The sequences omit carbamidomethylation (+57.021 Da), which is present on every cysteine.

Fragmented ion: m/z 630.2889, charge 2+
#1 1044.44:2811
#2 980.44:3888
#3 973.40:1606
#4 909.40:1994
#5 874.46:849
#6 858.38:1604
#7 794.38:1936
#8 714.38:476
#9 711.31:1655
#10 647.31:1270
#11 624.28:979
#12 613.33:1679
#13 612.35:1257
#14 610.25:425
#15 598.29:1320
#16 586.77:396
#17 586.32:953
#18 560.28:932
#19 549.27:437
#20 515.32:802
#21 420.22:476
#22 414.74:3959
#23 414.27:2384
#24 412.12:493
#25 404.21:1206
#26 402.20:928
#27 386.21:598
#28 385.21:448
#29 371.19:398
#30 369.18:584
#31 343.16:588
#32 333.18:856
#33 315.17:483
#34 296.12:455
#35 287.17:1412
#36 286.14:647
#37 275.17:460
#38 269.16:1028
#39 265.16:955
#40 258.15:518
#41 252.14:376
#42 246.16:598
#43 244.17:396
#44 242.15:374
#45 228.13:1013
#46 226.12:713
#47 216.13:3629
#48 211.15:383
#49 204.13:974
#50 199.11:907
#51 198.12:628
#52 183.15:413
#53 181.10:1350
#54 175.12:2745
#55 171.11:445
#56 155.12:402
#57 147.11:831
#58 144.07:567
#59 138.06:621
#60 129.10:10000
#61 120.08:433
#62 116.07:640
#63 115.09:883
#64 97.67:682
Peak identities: 175.12: y1; 246.16: y2; 420.22: y4; 624.28: y6; 711.31: y7; 858.38: y8; 973.40: y9; 1044.44: y10; 586.77: y11 2+; 216.13: b2; 287.17: b3; 402.20: b4; 549.27: b5; 560.28: y6-CH4SO; 647.31: y7-CH4SO; 794.38: y8-CH4SO; 909.40: y9-CH4SO; 980.44: y10-CH4SO; 198.12: b2-H2O; 199.11: b2-NH3; 269.16: b3-H2O; 598.29: p-CH4SO 2+; 315.17: internal-KAD; 120.08: immonium F
Assignment: SKADFSGM(ox)SSAR
Estimated confidence: 99%
Modified residues: oxidation on M8
Molecular formula: C50H82N16O20S
Theoretical neutral mass: 1258.5612 Da
Share of listed intensity explained: 45%
Cleavages seen: 9 of 11
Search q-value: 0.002

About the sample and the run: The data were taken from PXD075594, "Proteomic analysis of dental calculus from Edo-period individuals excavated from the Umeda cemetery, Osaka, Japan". Organism: Homo sapiens. Protease: trypsin. Fragment spectra were generated by HCD and measured on Q Exactive Plus.